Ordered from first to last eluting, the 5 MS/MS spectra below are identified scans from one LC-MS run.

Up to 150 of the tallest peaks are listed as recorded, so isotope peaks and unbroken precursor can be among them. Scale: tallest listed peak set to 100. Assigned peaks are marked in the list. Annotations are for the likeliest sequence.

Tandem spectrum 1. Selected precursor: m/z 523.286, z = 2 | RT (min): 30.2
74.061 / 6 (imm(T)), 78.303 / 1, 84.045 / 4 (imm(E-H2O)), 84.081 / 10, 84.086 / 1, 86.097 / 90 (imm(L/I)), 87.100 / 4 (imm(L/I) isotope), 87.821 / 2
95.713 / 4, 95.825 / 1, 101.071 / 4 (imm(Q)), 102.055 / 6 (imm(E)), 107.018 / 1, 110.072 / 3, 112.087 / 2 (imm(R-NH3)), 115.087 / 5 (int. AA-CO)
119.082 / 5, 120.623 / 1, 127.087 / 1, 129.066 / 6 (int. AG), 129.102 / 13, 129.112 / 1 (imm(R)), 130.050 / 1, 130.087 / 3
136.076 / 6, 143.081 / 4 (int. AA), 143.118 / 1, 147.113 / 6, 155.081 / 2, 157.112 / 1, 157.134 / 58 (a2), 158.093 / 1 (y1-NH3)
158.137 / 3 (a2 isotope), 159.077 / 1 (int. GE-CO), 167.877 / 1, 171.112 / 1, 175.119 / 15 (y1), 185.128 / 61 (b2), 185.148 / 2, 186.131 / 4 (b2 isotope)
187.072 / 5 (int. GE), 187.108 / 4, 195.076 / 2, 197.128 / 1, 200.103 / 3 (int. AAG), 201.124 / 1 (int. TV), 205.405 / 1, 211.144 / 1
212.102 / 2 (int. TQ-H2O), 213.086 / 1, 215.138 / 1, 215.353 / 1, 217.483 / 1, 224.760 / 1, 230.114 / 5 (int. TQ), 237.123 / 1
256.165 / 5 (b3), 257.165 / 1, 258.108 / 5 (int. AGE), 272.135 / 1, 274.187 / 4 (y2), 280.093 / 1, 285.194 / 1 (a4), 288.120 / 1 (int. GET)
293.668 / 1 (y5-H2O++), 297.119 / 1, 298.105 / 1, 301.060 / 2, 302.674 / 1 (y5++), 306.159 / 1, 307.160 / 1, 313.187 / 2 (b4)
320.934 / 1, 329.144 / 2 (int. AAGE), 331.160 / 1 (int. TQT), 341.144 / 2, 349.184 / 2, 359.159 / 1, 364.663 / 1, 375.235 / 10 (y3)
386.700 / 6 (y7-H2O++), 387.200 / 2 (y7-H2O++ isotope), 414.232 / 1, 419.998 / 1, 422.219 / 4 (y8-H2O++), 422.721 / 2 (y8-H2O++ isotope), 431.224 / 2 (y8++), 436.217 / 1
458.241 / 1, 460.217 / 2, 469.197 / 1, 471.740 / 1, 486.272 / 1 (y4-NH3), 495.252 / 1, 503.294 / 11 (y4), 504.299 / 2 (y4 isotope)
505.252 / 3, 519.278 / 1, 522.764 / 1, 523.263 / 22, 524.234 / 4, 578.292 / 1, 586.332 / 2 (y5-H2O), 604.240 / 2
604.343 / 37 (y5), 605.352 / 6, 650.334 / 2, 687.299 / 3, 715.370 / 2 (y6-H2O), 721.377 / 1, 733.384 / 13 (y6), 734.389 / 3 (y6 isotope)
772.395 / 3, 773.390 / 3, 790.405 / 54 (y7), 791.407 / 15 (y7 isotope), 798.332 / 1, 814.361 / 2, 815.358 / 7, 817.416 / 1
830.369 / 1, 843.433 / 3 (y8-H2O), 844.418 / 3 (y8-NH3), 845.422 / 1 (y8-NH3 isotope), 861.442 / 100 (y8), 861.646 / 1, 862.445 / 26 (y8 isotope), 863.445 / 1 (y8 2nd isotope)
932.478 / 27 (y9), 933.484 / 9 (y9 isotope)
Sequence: LAAGETQTVR, probability 0.99
Modifications: none
Matched intensity: 78%
Precursor neutral mass: 1044.557 Da

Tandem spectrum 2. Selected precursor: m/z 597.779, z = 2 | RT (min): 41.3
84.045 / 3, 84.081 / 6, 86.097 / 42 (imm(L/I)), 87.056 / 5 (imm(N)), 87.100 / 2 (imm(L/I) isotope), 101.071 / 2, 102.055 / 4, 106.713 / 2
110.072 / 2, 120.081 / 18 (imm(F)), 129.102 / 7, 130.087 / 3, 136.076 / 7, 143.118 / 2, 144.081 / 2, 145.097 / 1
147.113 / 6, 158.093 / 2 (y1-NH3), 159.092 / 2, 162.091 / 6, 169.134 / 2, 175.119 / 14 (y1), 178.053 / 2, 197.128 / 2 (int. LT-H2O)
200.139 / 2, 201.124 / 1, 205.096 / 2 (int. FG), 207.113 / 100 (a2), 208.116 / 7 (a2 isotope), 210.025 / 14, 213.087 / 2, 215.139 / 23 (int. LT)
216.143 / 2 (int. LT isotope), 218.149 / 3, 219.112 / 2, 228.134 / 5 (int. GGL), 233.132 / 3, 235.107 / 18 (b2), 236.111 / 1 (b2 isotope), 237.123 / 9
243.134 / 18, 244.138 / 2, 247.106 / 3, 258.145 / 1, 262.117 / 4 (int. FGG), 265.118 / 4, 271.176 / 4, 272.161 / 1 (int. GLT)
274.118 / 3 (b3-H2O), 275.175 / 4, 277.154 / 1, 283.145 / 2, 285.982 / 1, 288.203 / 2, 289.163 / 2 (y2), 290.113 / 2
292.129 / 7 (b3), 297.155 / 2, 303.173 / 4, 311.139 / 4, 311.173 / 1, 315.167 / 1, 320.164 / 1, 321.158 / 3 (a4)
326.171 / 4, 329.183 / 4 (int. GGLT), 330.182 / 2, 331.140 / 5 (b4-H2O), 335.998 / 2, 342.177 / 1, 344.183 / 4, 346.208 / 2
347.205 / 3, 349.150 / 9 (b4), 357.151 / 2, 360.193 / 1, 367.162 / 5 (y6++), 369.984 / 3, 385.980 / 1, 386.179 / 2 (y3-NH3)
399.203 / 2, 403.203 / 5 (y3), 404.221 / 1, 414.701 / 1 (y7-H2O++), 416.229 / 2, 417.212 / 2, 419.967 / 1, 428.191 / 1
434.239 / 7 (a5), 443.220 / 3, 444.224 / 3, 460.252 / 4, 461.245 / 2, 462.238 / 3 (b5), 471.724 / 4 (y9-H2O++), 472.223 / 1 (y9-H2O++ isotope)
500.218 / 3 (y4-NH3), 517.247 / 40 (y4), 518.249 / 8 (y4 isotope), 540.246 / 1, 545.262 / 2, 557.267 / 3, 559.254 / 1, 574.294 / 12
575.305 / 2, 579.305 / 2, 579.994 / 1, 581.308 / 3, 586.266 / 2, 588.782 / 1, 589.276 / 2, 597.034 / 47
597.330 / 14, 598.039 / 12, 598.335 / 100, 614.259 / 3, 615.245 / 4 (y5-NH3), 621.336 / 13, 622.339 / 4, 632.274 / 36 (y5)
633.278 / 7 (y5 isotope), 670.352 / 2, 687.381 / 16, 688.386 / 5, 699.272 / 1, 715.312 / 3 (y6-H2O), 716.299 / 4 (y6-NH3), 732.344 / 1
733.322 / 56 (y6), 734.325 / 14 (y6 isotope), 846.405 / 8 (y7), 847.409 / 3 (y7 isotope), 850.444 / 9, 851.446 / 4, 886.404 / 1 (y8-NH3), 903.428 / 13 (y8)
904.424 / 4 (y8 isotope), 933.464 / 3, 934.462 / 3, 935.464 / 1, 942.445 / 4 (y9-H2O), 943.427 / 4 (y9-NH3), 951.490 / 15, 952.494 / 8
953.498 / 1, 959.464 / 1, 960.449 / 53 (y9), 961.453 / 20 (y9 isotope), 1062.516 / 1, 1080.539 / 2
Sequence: SFGGLTN[Deamidated]NNNR, probability 0.99
Modifications: deamidation on N7
Matched intensity: 54%
Precursor neutral mass: 1193.543 Da

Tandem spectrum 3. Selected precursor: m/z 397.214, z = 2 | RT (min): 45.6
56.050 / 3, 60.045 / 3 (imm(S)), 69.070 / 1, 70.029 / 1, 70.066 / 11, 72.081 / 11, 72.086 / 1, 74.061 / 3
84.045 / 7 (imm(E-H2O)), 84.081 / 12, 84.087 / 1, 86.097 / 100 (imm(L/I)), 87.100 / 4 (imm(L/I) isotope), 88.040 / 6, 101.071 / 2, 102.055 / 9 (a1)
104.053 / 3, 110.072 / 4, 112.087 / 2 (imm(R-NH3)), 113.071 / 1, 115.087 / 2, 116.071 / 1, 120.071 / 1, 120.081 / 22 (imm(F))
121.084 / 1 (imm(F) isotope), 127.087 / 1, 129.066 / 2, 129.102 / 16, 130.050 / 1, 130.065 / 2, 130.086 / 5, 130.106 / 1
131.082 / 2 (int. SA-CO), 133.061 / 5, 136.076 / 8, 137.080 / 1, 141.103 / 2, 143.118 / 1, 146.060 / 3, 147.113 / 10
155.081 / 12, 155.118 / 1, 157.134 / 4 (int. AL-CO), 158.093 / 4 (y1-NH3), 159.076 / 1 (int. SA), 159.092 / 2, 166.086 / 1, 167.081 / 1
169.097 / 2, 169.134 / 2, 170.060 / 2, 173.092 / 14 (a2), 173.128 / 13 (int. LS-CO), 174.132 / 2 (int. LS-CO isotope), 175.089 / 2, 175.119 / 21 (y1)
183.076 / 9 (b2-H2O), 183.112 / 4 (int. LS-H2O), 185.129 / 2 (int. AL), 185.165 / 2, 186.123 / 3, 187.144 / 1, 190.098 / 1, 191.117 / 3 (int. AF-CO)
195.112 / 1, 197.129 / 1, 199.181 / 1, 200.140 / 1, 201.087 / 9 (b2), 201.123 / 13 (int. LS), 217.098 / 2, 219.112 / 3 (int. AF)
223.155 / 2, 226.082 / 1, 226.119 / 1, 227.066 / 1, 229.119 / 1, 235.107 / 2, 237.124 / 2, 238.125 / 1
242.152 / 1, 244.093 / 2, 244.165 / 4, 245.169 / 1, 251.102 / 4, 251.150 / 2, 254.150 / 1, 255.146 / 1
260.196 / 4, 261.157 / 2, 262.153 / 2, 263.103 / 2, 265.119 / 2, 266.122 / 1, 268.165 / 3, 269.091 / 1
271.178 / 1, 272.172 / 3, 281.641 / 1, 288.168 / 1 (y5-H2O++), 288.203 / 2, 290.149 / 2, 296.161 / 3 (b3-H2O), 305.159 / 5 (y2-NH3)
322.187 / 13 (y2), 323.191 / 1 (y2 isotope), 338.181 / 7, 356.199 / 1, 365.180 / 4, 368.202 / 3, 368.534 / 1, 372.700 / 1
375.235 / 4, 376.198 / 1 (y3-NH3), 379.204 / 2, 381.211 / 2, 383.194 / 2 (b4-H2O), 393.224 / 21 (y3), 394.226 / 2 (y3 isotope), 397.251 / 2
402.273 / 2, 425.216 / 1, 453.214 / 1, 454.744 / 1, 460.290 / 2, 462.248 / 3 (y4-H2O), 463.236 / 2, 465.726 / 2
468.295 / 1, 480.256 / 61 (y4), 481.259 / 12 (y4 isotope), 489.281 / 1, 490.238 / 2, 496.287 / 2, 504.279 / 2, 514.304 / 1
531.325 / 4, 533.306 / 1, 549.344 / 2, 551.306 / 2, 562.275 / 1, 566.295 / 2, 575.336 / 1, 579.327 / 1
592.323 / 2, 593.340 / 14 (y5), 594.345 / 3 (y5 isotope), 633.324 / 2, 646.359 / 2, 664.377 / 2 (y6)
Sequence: EALSAFR, probability 0.99
Modifications: none
Matched intensity: 58%
Precursor neutral mass: 792.413 Da

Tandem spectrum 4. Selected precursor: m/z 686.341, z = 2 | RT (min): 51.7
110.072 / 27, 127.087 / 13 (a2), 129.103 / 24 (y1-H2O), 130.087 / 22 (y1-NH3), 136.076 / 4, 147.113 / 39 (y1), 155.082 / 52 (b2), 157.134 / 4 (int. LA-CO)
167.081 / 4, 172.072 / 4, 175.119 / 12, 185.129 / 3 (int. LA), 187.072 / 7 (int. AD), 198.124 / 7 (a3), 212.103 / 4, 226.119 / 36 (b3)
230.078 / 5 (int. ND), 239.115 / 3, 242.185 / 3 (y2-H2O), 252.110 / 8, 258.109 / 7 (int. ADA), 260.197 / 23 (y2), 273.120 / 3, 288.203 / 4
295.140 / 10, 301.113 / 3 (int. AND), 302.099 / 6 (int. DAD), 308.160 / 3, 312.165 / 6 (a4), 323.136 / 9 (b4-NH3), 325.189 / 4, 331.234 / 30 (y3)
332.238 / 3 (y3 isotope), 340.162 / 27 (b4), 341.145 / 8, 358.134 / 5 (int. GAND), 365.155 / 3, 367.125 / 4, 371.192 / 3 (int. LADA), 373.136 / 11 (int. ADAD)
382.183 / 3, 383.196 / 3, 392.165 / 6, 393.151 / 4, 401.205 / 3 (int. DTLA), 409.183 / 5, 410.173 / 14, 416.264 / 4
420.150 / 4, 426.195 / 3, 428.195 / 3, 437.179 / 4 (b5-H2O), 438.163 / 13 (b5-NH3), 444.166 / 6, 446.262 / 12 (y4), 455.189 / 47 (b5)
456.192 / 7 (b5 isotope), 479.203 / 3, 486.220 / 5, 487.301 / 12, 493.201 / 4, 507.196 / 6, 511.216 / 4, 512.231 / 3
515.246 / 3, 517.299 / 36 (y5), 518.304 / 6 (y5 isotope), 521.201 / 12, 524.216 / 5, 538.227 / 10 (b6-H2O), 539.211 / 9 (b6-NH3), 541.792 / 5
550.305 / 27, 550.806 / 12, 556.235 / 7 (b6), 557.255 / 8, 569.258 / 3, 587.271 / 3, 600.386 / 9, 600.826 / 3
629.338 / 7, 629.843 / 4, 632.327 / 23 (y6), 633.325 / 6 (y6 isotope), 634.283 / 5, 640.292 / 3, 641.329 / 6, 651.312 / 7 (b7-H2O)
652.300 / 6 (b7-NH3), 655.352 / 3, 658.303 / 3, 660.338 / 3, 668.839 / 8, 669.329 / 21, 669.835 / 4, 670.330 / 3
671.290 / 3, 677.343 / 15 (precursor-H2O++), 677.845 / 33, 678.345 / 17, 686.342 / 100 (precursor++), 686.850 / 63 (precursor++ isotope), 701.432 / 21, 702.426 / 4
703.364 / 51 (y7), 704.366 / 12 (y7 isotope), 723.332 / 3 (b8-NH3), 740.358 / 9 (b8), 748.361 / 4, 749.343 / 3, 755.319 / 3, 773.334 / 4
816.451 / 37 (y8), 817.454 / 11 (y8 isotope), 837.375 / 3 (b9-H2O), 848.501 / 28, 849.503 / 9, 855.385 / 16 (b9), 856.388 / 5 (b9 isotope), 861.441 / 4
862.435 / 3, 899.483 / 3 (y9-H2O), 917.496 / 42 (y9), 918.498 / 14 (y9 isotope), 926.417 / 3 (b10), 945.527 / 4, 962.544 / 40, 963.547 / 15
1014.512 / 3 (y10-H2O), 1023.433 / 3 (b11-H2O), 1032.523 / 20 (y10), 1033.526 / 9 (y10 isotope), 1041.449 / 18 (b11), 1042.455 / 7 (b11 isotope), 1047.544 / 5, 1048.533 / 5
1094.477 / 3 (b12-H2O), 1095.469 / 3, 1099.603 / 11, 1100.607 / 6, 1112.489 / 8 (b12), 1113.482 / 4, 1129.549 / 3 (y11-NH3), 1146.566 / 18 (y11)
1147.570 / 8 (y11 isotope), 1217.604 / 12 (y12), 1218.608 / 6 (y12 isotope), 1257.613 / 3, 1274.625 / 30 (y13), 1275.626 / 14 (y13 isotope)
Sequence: PGANDTLADADALK, probability 0.99
Modifications: none
Matched intensity: 65%
Precursor neutral mass: 1370.667 Da

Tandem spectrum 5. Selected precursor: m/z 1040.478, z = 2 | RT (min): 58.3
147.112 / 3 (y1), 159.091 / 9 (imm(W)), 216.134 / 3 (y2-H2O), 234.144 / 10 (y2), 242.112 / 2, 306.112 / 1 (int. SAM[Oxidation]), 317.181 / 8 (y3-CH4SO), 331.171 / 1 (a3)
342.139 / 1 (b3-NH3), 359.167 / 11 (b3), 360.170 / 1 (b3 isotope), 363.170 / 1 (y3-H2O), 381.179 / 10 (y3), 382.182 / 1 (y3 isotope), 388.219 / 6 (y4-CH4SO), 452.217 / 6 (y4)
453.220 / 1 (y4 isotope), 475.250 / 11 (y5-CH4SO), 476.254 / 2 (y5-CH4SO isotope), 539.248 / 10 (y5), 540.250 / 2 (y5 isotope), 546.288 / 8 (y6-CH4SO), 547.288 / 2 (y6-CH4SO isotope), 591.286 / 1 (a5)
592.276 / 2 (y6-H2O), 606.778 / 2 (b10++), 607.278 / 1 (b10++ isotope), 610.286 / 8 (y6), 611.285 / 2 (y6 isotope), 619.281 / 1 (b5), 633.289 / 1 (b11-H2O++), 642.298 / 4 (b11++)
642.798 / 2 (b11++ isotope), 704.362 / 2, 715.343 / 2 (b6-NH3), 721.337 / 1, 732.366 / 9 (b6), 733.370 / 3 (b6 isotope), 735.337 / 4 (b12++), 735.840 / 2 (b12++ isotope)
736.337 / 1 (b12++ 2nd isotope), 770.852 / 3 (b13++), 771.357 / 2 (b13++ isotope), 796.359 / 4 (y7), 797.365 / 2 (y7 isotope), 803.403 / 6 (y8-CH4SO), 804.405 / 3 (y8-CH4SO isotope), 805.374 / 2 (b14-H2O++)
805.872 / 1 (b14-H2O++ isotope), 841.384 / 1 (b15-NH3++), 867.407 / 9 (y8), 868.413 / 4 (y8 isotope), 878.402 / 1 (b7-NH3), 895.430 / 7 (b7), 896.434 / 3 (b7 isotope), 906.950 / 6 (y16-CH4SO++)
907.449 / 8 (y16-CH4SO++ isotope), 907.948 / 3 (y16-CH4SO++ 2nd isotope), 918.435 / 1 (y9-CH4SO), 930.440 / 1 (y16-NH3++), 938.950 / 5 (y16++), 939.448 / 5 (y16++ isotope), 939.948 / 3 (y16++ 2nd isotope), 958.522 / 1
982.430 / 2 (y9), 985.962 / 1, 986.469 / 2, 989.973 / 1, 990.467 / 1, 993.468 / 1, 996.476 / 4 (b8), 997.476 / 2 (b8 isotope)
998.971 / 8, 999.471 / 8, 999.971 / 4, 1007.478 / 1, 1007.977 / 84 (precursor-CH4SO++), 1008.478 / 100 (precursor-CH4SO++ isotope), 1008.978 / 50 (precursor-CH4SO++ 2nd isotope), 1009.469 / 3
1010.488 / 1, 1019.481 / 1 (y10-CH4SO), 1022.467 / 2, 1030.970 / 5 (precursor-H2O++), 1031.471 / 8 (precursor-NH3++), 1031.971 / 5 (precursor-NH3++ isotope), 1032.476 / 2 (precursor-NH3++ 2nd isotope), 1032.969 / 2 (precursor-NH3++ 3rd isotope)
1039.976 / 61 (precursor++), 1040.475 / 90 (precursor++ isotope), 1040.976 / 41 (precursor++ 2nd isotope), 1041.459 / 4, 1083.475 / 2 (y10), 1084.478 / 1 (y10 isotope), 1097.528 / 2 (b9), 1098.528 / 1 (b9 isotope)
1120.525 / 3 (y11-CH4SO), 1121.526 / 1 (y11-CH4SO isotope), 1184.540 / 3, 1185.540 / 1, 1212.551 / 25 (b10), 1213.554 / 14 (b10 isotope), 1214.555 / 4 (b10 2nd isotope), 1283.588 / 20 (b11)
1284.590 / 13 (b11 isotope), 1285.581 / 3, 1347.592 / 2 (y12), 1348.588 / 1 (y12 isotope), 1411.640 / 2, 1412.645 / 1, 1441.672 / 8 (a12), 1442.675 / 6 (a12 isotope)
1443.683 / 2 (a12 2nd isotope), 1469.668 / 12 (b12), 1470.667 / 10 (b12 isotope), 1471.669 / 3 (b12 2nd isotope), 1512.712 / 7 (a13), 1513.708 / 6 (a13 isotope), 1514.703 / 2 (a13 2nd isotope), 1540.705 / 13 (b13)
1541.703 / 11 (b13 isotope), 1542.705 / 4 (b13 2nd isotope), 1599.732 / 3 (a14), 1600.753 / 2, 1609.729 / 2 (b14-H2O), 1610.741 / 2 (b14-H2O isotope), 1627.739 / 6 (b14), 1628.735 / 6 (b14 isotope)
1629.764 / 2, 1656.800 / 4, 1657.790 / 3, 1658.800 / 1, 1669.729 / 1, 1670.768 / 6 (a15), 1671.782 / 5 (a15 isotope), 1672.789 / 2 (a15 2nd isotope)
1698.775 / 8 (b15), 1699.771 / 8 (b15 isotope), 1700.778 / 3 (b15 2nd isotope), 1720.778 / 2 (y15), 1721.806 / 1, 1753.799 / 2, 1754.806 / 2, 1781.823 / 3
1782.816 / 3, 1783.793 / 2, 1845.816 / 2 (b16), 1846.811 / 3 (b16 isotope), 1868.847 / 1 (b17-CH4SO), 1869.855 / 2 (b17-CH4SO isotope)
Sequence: SDRPYLYTTDAWASAM[Oxidation]SK via the M+1 peak, probability 0.99
Modifications: oxidation on M16
Matched intensity: 92%
Precursor neutral mass: 2078.941 Da (M+1 peak)

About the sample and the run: In terms of species, the sample is from Segatella baroniae B14. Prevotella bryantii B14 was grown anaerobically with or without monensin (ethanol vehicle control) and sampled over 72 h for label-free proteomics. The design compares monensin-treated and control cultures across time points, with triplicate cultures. Recorded for this sample: strain: B14; material: cells; medium: M2-B. The digest was prepared with trypsin. Acquisition: HCD on Q Exactive HF.